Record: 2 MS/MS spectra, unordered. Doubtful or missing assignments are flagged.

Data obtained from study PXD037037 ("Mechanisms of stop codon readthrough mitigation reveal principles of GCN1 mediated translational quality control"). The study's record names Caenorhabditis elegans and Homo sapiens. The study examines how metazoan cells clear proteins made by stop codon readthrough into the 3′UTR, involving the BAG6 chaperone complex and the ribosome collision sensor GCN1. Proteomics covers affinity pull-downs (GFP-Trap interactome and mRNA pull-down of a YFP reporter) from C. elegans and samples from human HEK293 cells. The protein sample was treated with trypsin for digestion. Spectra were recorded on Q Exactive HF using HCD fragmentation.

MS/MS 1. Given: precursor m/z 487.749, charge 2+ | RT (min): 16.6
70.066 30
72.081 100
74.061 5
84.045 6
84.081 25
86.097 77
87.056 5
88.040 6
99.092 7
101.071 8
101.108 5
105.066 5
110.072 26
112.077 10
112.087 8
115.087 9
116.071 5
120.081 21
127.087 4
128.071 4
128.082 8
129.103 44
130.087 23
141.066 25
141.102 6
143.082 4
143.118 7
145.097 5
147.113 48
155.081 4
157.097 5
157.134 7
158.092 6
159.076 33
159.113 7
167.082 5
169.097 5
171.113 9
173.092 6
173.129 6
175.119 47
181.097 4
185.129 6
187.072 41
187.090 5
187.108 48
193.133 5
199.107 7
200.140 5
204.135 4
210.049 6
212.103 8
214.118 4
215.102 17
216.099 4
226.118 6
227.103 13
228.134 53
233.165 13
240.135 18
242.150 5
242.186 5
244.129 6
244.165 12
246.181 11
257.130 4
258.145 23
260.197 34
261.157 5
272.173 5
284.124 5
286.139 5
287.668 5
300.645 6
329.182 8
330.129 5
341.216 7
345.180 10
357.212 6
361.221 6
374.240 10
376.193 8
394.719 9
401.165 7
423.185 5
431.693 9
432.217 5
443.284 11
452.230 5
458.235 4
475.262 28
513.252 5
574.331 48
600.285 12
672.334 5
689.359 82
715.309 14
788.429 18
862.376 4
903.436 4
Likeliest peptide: ADVDVNK[+58.0055]R
P(correct): 75%
Assigned peaks: 175.12 y1 +R, 361.22 y2 +K[+58.0055], 475.26 y3 +N, 574.33 y4 +V, 287.67 y4²⁺, 689.36 y5 +D, 345.18 y5²⁺, 788.43 y6 +V, 394.72 y6²⁺, 452.23 y7²⁺ +D, 187.07 b2 +AD, 286.14 b3 +V, 401.17 b4 +D, 158.09 y1-NH3, 458.24 y3-NH3, 672.33 y5-NH3, 159.08 a2, 258.15 a3, 330.13 int DVD, 72.08 immonium V, 87.06 immonium N, 88.04 immonium D, 112.09 immonium R-NH3

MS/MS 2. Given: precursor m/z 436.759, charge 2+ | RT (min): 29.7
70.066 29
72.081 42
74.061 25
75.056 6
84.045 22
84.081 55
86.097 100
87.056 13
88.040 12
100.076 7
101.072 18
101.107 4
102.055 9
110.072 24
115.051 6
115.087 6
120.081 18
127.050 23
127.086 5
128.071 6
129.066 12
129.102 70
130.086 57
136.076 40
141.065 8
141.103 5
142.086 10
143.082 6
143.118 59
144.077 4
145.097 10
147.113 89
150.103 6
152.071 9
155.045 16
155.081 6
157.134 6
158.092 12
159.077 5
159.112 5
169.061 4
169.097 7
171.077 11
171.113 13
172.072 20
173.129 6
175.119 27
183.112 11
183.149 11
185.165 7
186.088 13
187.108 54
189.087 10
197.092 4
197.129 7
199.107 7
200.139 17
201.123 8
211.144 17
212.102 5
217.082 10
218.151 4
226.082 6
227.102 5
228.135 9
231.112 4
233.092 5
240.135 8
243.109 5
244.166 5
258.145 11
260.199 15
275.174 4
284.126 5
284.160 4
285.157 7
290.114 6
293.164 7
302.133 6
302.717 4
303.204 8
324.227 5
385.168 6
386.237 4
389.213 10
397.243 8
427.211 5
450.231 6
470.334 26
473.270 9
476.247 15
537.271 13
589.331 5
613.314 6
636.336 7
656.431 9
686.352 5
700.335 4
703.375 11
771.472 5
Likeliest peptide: TDK[+58.0055]PLLK
P(correct): 75%
Assigned peaks: 147.11 y1 +K, 260.20 y2 +L, 470.33 y4 +PL, 656.43 y5 +K[+58.0055], 771.47 y6 +D, 386.24 y6²⁺, 217.08 b2 +TD, 613.31 b5 +K[+58.0055]PL, 129.10 y1-H2O, 130.09 y1-NH3, 385.17 b3-H2O, 74.06 a1, 189.09 a2, 324.23 int PLL, 397.24 int K[+58.0055]PL, 70.07 immonium P, 84.08 immonium K-NH3, 86.10 immonium L/I, 88.04 immonium D, 101.11 immonium K